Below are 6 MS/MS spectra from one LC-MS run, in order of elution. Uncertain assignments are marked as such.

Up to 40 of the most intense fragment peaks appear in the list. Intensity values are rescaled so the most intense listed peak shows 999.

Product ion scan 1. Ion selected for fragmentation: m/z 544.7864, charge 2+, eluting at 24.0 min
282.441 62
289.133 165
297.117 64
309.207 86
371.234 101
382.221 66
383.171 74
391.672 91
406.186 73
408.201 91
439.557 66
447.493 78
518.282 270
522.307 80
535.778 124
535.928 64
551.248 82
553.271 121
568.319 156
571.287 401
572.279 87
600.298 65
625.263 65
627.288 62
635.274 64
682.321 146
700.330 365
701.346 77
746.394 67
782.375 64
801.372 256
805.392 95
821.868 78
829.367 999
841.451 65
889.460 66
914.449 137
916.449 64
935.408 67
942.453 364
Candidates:
#1 [Carbamidomethyl]-ERLDEELK (confidence 55%)
#2 E[Carbamidomethyl]RLDEELK (confidence 15%)
Annotation for the leading candidate: y3-H2O at 371.234; b6-H2O 2+ at 406.186; y4 at 518.282; parent-H2O 2+ at 535.778; b4-H2O at 553.271; b4 at 571.287; b5-H2O at 682.321; b5 at 700.330; y6 at 746.394; a6 at 801.372; b6 at 829.367; b7 at 942.453

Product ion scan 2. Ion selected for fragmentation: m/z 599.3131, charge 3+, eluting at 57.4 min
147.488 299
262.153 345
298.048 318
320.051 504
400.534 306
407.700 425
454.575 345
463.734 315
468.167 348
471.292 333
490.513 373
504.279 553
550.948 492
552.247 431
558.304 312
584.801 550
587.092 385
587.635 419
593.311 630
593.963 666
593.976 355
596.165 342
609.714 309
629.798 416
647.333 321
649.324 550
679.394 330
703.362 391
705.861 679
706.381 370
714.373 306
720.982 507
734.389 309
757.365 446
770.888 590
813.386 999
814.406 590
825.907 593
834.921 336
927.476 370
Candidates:
#1 KQELEEILH[Carbamidomethyl]DLESR (confidence 60%)
#2 KQELEEILHD[Carbamidomethyl]LESR (confidence 15%)
Annotation for the leading candidate: y2 at 262.153; y7 2+ at 463.734; y4 at 504.279; y9 2+ at 584.801; parent-H2O 3+ at 593.311; y10 2+ at 649.324; b11 2+ at 703.362; y11 2+ at 705.861; b6 at 757.365; y6 at 813.386; y13-NH3 2+ at 825.907

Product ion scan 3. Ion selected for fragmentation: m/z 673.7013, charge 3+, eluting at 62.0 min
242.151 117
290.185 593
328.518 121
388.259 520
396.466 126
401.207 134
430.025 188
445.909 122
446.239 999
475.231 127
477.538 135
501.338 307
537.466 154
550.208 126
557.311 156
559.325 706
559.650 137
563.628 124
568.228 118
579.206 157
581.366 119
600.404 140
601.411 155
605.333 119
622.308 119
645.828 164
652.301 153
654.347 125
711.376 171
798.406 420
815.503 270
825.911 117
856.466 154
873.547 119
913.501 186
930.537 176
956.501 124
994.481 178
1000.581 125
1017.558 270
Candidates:
#1 [Carbamidomethyl]-FIQLLSDQSDQSVLIQK (confidence 75%)
Annotation: int IQ at 242.151; a2 at 290.185; y3 at 388.259; b3 at 446.239; y4 at 501.338; b4 at 559.325; y5 at 600.404; y11-NH3 2+ at 622.308; y7 at 815.503; b7-H2O at 856.466; y8-NH3 at 913.501; y8 at 930.537; y9 at 1017.558

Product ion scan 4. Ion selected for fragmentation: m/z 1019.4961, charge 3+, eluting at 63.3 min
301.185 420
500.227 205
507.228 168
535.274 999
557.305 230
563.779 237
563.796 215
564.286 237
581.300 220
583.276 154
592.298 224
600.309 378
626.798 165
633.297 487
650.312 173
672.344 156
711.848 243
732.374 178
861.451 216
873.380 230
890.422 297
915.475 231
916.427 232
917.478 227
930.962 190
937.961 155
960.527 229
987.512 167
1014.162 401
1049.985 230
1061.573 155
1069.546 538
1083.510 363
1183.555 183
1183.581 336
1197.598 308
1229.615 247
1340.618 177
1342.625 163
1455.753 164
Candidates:
#1 ELEQVC[Carbamidomethyl]NPIISGLYQ[Deamidated]GAGGPGPGGFGAQGPK (confidence 65%)
#2 ELEQVC[Carbamidomethyl]NPIISGLYQGAGGPGPGGFGAQGPK isolated at M+1 (confidence 15%)
Annotation for the leading candidate: y3 at 301.185; b4 at 500.227; y12 2+ at 535.274; y6 at 557.305; y13 2+ at 563.779; y13 2+ 13C at 564.286; b5-H2O at 581.300; y14 2+ at 592.298; b7 at 873.380; y10 at 915.475; y21 2+ at 930.962; y12 at 1069.546; b9 at 1083.510; y14 at 1183.581; y26 2+ at 1229.615

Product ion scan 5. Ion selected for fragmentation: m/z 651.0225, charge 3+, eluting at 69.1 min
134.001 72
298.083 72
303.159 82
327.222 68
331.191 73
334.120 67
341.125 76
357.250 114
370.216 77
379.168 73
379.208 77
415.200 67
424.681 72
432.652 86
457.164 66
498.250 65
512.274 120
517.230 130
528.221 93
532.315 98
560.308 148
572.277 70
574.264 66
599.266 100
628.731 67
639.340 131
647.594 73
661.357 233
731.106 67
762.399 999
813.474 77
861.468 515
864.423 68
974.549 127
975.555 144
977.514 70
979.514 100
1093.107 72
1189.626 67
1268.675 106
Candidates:
#1 FVTAIW[Dioxidation]NLLVTTGQEVK (confidence 40%)
Annotation: b5 at 532.315; y5 at 560.308; y6 at 661.357; y7 at 762.399; y8 at 861.468; b7 at 864.423; y9 at 974.549; y9 13C at 975.555; b8 at 977.514

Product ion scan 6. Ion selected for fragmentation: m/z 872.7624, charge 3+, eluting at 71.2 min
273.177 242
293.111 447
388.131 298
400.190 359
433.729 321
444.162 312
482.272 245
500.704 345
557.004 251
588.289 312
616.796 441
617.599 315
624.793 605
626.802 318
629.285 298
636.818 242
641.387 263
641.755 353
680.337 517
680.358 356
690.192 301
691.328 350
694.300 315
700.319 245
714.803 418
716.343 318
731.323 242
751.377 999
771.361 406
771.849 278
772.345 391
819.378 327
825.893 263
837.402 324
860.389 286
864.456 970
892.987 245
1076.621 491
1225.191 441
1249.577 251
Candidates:
#1 [Carbamidomethyl]-YGLFQHIC[Carbamidomethyl]TAYELVLADGSFVR (confidence 30%)
Annotation: y9 2+ at 482.272; b10 2+ at 624.793; y6 at 680.337; y7 at 751.377; y8 at 864.456; y10 at 1076.621

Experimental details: Sample species: Homo sapiens. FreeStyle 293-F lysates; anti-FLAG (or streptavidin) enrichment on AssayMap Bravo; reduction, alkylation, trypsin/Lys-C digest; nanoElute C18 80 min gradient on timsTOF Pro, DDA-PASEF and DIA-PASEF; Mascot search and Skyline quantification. Sample conditions: strain: FreeStyle 293-F; material: cells; treatment: vehicle (DMSO); time: 10 min. Peptides were produced with trypsin as the protease.